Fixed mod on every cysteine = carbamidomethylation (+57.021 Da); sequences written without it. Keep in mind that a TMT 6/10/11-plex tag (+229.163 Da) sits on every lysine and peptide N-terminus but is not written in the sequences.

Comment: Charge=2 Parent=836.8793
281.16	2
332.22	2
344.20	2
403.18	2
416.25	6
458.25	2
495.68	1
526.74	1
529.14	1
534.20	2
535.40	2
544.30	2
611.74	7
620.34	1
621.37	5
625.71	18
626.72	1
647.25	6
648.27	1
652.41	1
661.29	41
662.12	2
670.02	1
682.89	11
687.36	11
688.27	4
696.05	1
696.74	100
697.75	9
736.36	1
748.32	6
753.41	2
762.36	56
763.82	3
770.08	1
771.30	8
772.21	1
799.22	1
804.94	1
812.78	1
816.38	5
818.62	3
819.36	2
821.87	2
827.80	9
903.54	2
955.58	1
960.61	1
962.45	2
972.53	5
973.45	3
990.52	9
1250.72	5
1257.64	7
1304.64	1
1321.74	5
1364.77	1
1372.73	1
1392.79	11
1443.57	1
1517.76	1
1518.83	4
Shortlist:
1. ADRDESSPYAAMM (0.99)
Formula: C66[13C]4H110N17[15N]O25S2; Monoisotopic mass: 1671.7435 Da; Precursor mass error: +0.3 ppm; Intensity explained: 71%; Bonds covered: 8 of 12; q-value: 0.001; Protein match: Small subunit ribosomal protein S14e (PAPYR_1246, A0ABQ9YMN4); Observed mass: 1671.744 Da; Stretches of unproven order: A1-D2, R3-D4, P8-Y9
Peak labels: y2 = 281.16, b2 = 416.25, b9 2+ = 625.71, b10 2+ = 661.29, b4 = 687.36, b4 iso1 = 688.27, b11 2+ = 696.74, b12 2+ = 762.36, b5 = 816.38, prec-H2O 2+ = 827.80, b7-H2O = 972.53, b7 = 990.52, b9 = 1250.72, y11 = 1257.64, b10 = 1321.74, b11 = 1392.79

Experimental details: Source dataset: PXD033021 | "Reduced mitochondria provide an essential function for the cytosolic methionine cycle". The biological source of the sample is Paratrimastix pyriformis. The sample: material: cells; tmt channels: differential centrifugation subcellular fractions (LOPIT). The protease used was trypsin. The instrument in this experiment was Orbitrap Fusion; ions were fragmented by CID. Fragment masses are of low resolution, good to about 0.5 m/z.